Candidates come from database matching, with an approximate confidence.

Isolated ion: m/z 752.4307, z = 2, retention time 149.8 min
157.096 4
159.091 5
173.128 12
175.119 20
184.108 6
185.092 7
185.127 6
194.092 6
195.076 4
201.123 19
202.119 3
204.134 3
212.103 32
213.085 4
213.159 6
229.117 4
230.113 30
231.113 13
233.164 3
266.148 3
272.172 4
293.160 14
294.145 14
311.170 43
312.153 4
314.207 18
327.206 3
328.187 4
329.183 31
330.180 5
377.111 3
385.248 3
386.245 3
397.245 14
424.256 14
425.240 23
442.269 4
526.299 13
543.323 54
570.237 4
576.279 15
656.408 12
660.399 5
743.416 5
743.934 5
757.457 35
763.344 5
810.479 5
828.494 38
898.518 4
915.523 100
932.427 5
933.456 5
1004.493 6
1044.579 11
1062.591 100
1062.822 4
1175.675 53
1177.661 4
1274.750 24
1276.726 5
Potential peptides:
  QTVLFSATLPASIR (prob. 99%)
Elemental formula: C68H114N18O20
Precursor error: +0.8 ppm
Intensity explained: 77%
Precursor neutral mass: 1502.847 Da
Stretches of unproven order: Q1-T2, P10-I13
Marked peaks: y10 = 1062.591; y9 = 915.523; y5 = 543.323; y11 = 1175.675; b3-H2O = 311.170; y8 = 828.494; y7 = 757.457; b2-H2O = 212.103; b3 = 329.183; b2 = 230.113; y12 = 1274.750; b4-NH3 = 425.240; y1 = 175.119; int(TV) = 201.123; int(TVL) = 314.207; b4-H2O = 424.256; y5-NH3 = 526.299; int(TV-CO) = 173.128; y6 = 656.408; y10-H2O = 1044.579; int(VL) = 213.159; y8-H2O = 810.479; b4 = 442.269; b3-NH3 = 312.153; b2-NH3 = 213.085; a2 = 202.119

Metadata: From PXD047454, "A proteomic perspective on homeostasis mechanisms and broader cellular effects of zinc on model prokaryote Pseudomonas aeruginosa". Sample organism: Pseudomonas aeruginosa PAO1. The sample: material: cells; medium: M9 minimal medium; time: 16 h (mid-log phase). The peptides come from proteins digested with trypsin. Acquired on Q Exactive.